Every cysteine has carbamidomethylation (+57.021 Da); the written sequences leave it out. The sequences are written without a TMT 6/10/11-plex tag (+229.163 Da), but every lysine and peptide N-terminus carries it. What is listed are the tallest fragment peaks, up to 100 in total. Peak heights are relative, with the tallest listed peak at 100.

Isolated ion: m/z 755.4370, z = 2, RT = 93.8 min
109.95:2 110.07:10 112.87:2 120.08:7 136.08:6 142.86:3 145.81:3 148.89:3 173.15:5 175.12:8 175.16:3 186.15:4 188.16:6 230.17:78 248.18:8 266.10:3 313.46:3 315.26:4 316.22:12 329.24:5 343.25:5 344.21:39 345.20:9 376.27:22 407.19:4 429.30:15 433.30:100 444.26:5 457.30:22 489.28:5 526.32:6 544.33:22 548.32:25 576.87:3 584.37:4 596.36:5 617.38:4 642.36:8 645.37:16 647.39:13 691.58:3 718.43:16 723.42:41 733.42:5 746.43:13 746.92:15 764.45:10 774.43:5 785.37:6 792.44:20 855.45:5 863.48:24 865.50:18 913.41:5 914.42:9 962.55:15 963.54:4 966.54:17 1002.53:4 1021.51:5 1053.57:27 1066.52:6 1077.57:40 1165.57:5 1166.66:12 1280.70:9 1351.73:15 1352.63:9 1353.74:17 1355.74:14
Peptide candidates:
* NLSTFAVDGK [confident]
Mods: only the fixed ones
Chemical formula: C62[13C]8H114N14[15N]2O20
Mass error: -0.7 ppm
Intensity explained: 68%
Bond coverage: 9 of 9
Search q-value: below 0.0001
Order not fixed by the main ion series: none
Fragment assignments:
376.27	y1
433.30	y2
548.32	y3
647.39	y4
718.43	y5
865.50	y6
966.54	y7
1053.57	y8
1166.66	y9
344.21	b1
457.30	b2
544.33	b3
645.37	b4
792.44	b5
863.48	b6
962.55	b7
1077.57	b8
526.32	b3-H2O
774.43	b5-H2O
316.22	a1
429.30	a2
617.38	a4
764.45	a5
746.43	parent-H2O++
746.92	parent-NH3++
407.19	int(STFA)
120.08	imm(F)
230.17	cleaved tag

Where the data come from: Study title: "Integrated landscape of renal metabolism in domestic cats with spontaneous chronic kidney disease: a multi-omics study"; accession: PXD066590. Source organism: Felis catus. The sample: material: kidney cortex. Protease used: trypsin. These spectra were measured on Orbitrap Fusion Lumos.